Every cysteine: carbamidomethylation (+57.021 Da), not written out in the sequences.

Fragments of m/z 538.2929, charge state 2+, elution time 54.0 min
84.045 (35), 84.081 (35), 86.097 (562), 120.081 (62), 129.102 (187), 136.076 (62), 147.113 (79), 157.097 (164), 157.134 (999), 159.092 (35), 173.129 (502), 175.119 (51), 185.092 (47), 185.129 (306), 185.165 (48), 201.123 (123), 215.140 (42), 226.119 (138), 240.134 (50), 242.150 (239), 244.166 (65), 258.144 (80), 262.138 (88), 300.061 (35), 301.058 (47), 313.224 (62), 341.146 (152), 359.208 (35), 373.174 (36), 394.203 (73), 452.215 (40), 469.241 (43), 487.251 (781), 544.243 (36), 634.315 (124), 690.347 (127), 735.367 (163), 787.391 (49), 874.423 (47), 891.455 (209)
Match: AIGVTFPQDK
Estimated probability: 99%
Monoisotopic mass: 1074.5710 Da; Intensity explained: 86%; Source protein: Trans-1,2-dihydrobenzene-1,2-diol dehydrogenase (Dhdh, Q9DBB8); Protein positions: 323-332; Organism: Mus musculus; Observed mass: 1074.571 Da; Order not fixed by the main ion series: A1-I2, P7-Q8
Fragment matches:
* 84.045 = imm Q-NH3
* 84.081 = imm K-NH3
* 86.097 = imm L/I
* 120.081 = imm F
* 129.102 = y1-H2O+
* 147.113 = y1+
* 157.097 = internal-GV
* 157.134 = a2+
* 173.129 = internal-VT-CO
* 185.129 = b2+
* 201.123 = internal-VT
* 226.119 = internal-PQ
* 240.134 = internal-GVT-H2O
* 242.150 = b3+
* 258.144 = internal-GVT
* 262.138 = y2+
* 341.146 = internal-PQD
* 373.174 = y3-NH3+
* 469.241 = y4-H2O+
* 487.251 = y4+
* 634.315 = y5+
* 735.367 = y6+
* 874.423 = y8-NH3+
* 891.455 = y8+

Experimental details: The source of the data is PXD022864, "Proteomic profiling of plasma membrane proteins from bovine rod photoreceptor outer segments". Species in the dataset: Bos taurus and Mus musculus. Conditions of this sample: material: retina serial section; section number: 5. The protease here was trypsin. Fragment spectra were generated by HCD and measured on Q Exactive HF.